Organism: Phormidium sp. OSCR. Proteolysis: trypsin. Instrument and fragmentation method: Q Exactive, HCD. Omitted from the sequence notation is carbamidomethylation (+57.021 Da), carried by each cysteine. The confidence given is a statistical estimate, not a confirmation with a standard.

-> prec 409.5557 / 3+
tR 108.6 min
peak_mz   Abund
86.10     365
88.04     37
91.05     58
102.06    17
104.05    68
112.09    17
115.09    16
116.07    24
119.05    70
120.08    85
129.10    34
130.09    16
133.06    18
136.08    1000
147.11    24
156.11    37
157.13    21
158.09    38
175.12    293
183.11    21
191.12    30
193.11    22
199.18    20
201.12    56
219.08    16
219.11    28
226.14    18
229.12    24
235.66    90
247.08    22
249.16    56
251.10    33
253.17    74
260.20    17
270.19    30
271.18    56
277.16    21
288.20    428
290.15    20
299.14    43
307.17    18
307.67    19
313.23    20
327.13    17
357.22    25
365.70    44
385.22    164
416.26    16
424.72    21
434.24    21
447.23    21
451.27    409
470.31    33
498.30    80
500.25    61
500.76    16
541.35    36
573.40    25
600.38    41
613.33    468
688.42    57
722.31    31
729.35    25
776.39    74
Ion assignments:
  175.12 y1 +R
  288.20 y2 +L
  451.27 y3 +Y
  226.14 y3 2+
  307.67 y4 2+ +Y
  729.35 y5 +D
  270.19 b2 +IR
  385.22 b3 +D
  193.11 b3 2+
  498.30 b4 +L
  613.33 b5 +D
  307.17 b5 2+
  776.39 b6 +Y
  158.09 y1-NH3
  271.18 y2-NH3
  434.24 y3-NH3
  253.17 b2-NH3
  357.22 a3
  470.31 a4
  201.12 DL-CO internal
  229.12 DL internal
  249.16 YL-CO internal
  277.16 YL internal
  299.14 YY-CO internal
  327.13 YY internal
  500.25 RDLD internal
  86.10 imm. L/I
  88.04 imm. D
  112.09 imm. R-NH3
  136.08 imm. Y
Proposed peptide: IRDLDYYLR (weak, 50%); alternatively LRDLDYYLR (weak, 50%)
I/L variants: identical fragment masses.
Neutral mass: 1225.645 Da